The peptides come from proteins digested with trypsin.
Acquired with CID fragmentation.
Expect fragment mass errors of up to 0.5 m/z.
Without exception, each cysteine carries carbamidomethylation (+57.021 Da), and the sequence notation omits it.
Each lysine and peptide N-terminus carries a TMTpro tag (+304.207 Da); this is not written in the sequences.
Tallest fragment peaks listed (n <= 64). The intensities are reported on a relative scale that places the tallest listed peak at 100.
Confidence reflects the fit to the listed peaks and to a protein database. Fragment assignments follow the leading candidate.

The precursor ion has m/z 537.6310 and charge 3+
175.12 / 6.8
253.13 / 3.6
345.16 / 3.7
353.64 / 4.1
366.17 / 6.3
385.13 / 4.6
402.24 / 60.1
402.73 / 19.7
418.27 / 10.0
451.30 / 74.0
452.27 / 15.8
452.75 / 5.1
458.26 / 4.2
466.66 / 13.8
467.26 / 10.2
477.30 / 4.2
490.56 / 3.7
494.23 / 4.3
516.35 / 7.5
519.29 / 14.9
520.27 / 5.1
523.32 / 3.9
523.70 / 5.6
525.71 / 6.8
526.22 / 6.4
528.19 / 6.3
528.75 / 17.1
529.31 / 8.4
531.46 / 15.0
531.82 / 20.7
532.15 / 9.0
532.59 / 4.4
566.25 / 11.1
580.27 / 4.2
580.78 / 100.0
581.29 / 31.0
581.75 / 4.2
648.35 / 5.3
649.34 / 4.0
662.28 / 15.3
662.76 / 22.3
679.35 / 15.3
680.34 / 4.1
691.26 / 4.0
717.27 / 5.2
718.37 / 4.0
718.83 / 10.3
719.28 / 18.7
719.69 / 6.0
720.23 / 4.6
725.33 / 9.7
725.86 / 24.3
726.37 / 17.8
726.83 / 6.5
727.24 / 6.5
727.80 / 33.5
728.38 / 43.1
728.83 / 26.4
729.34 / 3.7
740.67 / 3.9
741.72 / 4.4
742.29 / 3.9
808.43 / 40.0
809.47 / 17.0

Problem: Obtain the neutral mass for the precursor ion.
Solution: It is 1609.871 Da, since (m/z − 1.00728) × 3 gives that value.

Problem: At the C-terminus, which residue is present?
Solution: R (arginine).

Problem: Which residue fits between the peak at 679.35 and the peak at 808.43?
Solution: The gap comes to 129.08. The residue that fits is glutamate (E), residue mass 129.04.

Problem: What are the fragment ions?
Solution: y_1+ (175.12) | y_3+ (451.30) | y_4+ (566.25) | y_5+ (679.35) | y_6+ (808.43) | y_8++ (519.29) | b_1+ (418.27) | b_4++ (402.24) | b_5++ (466.66) | b_6++ (523.32) | b_7++ (580.78) | b_8++ (662.76) | b_9++ (719.28) | p-H2O+++ (531.82) | y_3+ iso1 (452.27) | y_5+ iso1 (680.34) | y_6+ iso1 (809.47)

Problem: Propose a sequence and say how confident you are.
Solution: IRNDELDYLR, probability 99%

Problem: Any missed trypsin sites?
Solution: It contains 1, located after R2.